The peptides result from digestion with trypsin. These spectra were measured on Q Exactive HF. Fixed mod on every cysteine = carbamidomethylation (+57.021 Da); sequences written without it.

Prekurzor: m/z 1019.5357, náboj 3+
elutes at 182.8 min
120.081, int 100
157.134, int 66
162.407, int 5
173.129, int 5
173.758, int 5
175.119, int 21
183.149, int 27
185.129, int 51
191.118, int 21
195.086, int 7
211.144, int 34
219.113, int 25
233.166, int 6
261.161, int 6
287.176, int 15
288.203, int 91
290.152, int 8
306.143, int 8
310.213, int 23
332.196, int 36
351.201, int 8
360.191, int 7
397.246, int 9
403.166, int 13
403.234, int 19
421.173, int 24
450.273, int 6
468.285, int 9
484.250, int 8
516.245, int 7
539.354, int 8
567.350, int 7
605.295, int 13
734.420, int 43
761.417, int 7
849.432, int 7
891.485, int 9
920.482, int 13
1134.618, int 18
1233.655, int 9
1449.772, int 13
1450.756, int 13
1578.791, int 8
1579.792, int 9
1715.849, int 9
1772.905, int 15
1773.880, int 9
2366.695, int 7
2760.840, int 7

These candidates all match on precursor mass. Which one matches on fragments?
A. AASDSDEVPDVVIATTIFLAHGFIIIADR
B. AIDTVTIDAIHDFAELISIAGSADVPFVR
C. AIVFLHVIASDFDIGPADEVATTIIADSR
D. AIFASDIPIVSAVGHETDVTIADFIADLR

AIFASDIPIVSAVGHETDVTIADFIADLR, choice D.

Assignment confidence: almost certain
Fragment matches: 120.081 (immonium F); 157.134 (a2); 175.119 (y1); 183.149 (internal IP-CO); 185.129 (b2); 191.118 (internal FA-CO); 195.086 (internal GH); 211.144 (internal IP); 219.113 (internal FA); 233.166 (internal IF-CO); 261.161 (internal IF); 288.203 (y2); 306.143 (internal FAS); 310.213 (internal PIV); 332.196 (b3); 397.246 (internal PIVS); 403.234 (b4); 421.173 (internal FASD); 468.285 (internal PIVSA); 567.350 (internal PIVSAV); 605.295 (b6); 734.420 (y6); 920.482 (y8); 1134.618 (y10); 1449.772 (y13); 1578.791 (y14); 1579.792 (y14 isotope); 1715.849 (y15); 1772.905 (y16)